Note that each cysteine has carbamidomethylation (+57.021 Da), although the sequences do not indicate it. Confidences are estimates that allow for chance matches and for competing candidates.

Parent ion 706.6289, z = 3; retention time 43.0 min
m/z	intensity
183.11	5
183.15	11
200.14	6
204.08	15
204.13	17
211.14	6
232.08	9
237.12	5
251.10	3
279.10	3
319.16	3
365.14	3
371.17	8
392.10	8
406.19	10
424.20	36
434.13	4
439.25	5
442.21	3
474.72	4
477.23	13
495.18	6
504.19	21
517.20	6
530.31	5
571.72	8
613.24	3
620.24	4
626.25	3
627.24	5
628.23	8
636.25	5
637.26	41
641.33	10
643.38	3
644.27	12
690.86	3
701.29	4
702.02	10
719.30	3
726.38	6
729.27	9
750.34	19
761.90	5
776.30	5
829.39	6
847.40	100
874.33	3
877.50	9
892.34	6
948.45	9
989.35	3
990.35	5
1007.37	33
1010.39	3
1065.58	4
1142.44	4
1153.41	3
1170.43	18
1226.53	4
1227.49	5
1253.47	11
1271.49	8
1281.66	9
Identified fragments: 204.13 (y2); 319.16 (y3); 406.19 (y4); 477.23 (y5); 637.26 (y6); 750.34 (y7); 847.40 (y8); 424.20 (y8^2+); 948.45 (y9); 474.72 (y9^2+); 1226.53 (y11); 232.08 (b2); 392.10 (b3); 628.23 (b5); 729.27 (b6); 365.14 (b6^2+); 892.34 (b7); 1007.37 (b8); 504.19 (b8^2+); 1170.43 (b9); 1271.49 (b10); 636.25 (b10^2+); 829.39 (y8-18); 874.33 (b7-18); 989.35 (b8-18); 495.18 (b8-18^2+); 1253.47 (b10-18); 627.24 (b10-18^2+); 204.08 (a2); 1142.44 (a9); 183.15 (int PL-28); 211.14 (int PL); 251.10 (int YD-28); 279.10 (int YD); 371.17 (int PLC); 434.13 (int CASD); 442.21 (int PLCA); 517.20 (int HTYD); 644.27 (int PLCASD)
Best match: CACVHTYDYTPLCASDGK 0.99
Elemental formula: C88H132N24O31S3
Monoisotopic mass: 2116.8652 Da
Precursor mass error: -0.2 ppm
Share of listed intensity explained: 79%
Bonds covered: 14 of 17
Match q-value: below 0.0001
Order taken from the database: C1-A2, V4-H5, G17-K18

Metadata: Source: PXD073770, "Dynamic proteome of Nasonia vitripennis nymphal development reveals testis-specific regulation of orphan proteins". Sample source (organism): Nasonia vitripennis. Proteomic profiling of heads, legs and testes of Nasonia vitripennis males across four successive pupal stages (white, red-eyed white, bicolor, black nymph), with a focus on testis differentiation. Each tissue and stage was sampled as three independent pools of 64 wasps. Proteins were cut into peptides with trypsin. Instrument for these spectra: Q Exactive HF.